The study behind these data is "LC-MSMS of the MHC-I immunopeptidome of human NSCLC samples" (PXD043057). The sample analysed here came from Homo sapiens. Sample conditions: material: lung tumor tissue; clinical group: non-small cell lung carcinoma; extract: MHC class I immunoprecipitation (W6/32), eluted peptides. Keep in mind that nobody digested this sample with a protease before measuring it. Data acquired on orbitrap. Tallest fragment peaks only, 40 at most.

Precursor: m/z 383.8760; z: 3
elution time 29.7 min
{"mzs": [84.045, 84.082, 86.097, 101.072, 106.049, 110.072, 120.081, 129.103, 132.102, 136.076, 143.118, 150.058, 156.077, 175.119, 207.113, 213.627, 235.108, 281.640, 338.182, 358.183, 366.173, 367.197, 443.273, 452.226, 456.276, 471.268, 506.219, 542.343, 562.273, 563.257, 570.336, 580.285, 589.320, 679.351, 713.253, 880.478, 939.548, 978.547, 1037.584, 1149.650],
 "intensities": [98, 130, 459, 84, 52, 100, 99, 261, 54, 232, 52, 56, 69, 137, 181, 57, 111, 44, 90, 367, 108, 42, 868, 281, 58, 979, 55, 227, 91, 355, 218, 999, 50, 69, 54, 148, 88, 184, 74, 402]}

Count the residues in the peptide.
Length: 9 residues.

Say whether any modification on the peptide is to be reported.
No, none.

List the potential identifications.
SRNIVQNYR
Reliability: 99%

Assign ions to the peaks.
175.119 [y1+] | 338.182 [y2+] | 452.226 [y3+] | 580.285 [y4+] | 679.351 [y5+] | 358.183 [b3+] | 471.268 [b4+] | 570.336 [b5+] | 562.273 [y4-H2O+] | 563.257 [y4-NH3+] | 443.273 [a4+] | 542.343 [a5+] | 84.045 [Q-NH3 immonium] | 86.097 [L/I immonium] | 101.072 [Q immonium] | 136.076 [Y immonium]

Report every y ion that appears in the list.
y1, y2, y3, y4 and y5.